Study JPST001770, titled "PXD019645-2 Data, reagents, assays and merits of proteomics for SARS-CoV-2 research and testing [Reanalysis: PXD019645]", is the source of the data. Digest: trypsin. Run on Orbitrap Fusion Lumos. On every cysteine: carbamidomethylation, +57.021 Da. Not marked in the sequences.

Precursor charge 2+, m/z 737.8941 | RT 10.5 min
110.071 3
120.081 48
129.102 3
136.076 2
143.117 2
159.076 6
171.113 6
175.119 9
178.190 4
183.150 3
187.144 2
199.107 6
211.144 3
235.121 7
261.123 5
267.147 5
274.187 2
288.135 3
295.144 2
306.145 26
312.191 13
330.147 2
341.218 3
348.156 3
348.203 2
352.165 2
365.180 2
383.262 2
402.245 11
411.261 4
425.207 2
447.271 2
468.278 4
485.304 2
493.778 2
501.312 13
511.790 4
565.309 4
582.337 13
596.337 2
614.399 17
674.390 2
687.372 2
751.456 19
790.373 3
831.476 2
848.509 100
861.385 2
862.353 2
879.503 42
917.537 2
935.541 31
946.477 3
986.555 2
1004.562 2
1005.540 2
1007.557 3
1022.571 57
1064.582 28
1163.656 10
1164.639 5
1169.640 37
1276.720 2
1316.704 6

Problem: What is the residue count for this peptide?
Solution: Peptide length = 13 residues.

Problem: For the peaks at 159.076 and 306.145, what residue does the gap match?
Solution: The distance between the peaks is 147.069, which fits the residue mass of phenylalanine (F), 147.068.

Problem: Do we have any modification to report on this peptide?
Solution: No modification to report.

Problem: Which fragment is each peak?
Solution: y1+ +R 175.119 | y2+ +V 274.187 | y3+ +Q 402.245 | y4+ +V 501.312 | y5+ +L 614.399 | y6+ +H 751.456 | y7+ +P 848.509 | y8+ +S 935.541 | y8++ 468.278 | y9+ +S 1022.571 | y9++ 511.790 | y10+ +F 1169.640 | y11+ +F 1316.704 | y12++ +G 687.372 | b2+ +TG 159.076 | b3+ +F 306.145 | b8+ 861.385 | y7-NH3+ 831.476 | y8-H2O+ 917.537 | y9-H2O+ 1004.562 | y9-NH3+ 1005.540 | b3-H2O+ 288.135 | int FF-CO 267.147 | int FF 295.144 | int LVQ 341.218 | int PHL 348.203 | int GFF 352.165 | int PHLV 447.271 | imm(H) 110.071 | imm(F) 120.081

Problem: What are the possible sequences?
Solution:
* TGFFSSPHLVQVR (confidence 0.99)

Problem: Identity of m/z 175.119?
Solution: The ion y1+ accounts for m/z 175.119: the last residue (R), charge 1+.

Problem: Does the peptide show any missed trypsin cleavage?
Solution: None present.

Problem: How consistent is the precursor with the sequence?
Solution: A theoretical m/z of 737.8937 puts the error at +0.5 ppm.